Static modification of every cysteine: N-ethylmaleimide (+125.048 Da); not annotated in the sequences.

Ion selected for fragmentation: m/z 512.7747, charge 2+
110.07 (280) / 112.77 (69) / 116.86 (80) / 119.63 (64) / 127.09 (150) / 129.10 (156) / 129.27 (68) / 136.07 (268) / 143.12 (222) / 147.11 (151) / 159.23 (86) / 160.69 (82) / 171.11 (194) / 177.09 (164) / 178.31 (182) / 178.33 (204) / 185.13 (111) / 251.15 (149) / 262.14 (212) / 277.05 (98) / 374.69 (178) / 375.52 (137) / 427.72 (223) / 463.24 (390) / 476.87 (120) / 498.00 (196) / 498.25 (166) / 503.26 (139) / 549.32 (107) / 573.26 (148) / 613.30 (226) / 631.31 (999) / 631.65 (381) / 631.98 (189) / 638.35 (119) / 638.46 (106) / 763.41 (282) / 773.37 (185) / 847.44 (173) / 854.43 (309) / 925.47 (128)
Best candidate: VAIQHVDDK - high
Elemental formula: C44H73N13O15
Calculated monoisotopic mass: 1023.5349 Da
Explained intensity: 37%
Backbone bonds with an ion: 6 of 8
Observed mass: 1023.535 Da
Assignments:
110.07 (280) <imm(H)> / 112.77 (69) <?> / 116.86 (80) <?> / 119.63 (64) <?> / 127.09 (150) <?> / 129.10 (156) <y1-H2O> / 129.27 (68) <?> / 136.07 (268) <?> / 143.12 (222) <a2> / 147.11 (151) <y1> / 159.23 (86) <?> / 160.69 (82) <?> / 171.11 (194) <b2> / 177.09 (164) <?> / 178.31 (182) <?> / 178.33 (204) <?> / 185.13 (111) <?> / 251.15 (149) <?> / 262.14 (212) <y2> / 277.05 (98) <?> / 374.69 (178) <?> / 375.52 (137) <?> / 427.72 (223) <y7++> / 463.24 (390) <y8++> / 476.87 (120) <?> / 498.00 (196) <?> / 498.25 (166) <?> / 503.26 (139) <?> / 549.32 (107) <b5> / 573.26 (148) <?> / 613.30 (226) <y5> / 631.31 (999) <?> / 631.65 (381) <?> / 631.98 (189) <?> / 638.35 (119) <?> / 638.46 (106) <?> / 763.41 (282) <b7> / 773.37 (185) <?> / 847.44 (173) <?> / 854.43 (309) <y7> / 925.47 (128) <y8>

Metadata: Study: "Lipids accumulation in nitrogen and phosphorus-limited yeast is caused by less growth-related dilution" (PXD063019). The study covers Yarrowia lipolytica and Rhodotorula toruloides. Enzyme: trypsin. Note that fragmentation was by HCD.